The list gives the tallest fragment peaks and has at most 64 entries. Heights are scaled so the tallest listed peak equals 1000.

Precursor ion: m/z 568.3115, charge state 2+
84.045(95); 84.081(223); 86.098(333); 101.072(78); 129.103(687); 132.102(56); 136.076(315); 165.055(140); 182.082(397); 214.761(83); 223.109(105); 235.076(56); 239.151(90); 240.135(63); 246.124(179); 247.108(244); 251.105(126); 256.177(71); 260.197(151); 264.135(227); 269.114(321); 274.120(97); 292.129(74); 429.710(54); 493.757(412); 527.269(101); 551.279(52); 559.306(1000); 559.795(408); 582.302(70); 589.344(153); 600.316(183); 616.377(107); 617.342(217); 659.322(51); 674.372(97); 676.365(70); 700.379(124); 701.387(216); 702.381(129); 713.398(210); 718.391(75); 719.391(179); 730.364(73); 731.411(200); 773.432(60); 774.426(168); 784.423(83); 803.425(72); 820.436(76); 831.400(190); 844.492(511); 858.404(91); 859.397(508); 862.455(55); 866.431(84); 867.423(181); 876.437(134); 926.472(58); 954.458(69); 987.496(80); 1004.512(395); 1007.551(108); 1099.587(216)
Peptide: QYLDRAEKL - secure, 99%
Modifications: none | Elemental formula: C50H82N14O16 | Calculated monoisotopic mass: 1134.6033 Da | Mass error: +4.5 ppm | Explained intensity: 51% | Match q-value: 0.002 | Source protein: Vacuolar protein sorting-associated protein 4A (VPS4A, Q9UN37) | Residues: 62-70 | Measured neutral mass: 1134.608 Da | Order not shown by the fragments: R5-E7
Annotated peaks:
84.045: imm(E-H2O)
84.081: imm(K-NH3)
86.098: imm(L/I)
101.072: a(1)+
132.102: y(1)+
136.076: imm(Y)
260.197: y(2)+
264.135: a(2)+
274.120: b(2)-H2O+
292.129: b(2)+
429.710: b(7)-H2O++
493.757: b(8)-H2O++
559.306: precursor-H2O++
559.795: precursor-NH3++
616.377: y(5)+
659.322: b(5)-NH3+
713.398: y(6)-H2O+
730.364: b(6)-NH3+
731.411: y(6)+
844.492: y(7)+
858.404: b(7)-H2O+
859.397: b(7)-NH3+
987.496: b(8)-NH3+
1004.512: b(8)+
1007.551: y(8)+

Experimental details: The sample derives from Homo sapiens. Sample details: extract: MHC class I immunoprecipitated peptides. Which protease was used? None; the peptides were measured undigested. Instrument used: orbitrap.